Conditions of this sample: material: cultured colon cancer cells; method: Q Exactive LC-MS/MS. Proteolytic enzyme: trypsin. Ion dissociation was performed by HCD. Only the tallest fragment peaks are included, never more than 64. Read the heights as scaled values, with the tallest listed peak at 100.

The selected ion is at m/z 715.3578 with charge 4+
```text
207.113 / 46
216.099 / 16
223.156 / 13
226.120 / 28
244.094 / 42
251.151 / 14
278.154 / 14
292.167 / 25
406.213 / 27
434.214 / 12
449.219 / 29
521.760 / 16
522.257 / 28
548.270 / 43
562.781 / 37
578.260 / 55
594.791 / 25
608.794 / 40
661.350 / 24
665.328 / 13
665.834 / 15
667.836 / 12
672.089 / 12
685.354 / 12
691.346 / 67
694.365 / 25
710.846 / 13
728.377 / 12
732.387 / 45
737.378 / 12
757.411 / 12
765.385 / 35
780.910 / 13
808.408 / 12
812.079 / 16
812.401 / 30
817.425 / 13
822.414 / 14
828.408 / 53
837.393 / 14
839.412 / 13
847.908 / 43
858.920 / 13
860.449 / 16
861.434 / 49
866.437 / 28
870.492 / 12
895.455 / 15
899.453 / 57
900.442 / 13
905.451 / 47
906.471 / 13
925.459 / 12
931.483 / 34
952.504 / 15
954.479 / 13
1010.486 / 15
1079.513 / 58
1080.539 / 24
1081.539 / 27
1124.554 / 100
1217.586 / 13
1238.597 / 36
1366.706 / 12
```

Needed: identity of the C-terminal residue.
K (lysine).

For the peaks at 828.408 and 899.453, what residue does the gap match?
The spacing comes out at 71.045. That corresponds to alanine (A), residue mass 71.037.

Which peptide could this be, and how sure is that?
SSSFNTGRIEHLYKNPQAHIEGNMK - 0.99

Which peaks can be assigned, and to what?
| m/z | ion |
|---|---|
| 278.154 | y2+ |
| 449.219 | y4+ |
| 578.260 | y5+ |
| 691.346 | y6+ |
| 828.408 | y7+ |
| 899.453 | y8+ |
| 1124.554 | y10+ |
| 562.781 | y10++ |
| 1238.597 | y11+ |
| 1366.706 | y12+ |
| 765.385 | y13++ |
| 817.425 | y21+++ |
| 866.437 | y22+++ |
| 895.455 | y23+++ |
| 837.393 | b8+ |
| 1079.513 | b10+ |
| 608.794 | b11++ |
| 665.328 | b12++ |
| 1010.486 | y9-NH3+ |
| 244.094 | b3-H2O+ |
| 858.920 | b15-H2O++ |
| 710.846 | prec-H2O++++ |
| 216.099 | int. NT |
| 223.156 | int. HL-CO |
| 226.120 | int. PQ |
| 251.151 | int. HL |
| 292.167 | int. YK |
| 406.213 | int. YKN |
| 434.214 | int. PQAH |
| 665.834 | b12++ iso1 |

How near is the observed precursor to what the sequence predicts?
Calculated m/z 715.3555 implies an error of +3.2 ppm.

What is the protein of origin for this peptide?
GDP-mannose 4,6 dehydratase (GMDS, O60547), residues 57 to 81.

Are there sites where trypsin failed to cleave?
Cleavage was missed after R8 and K14, for a total of 2.

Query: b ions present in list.
b8, b10, b11 and b12.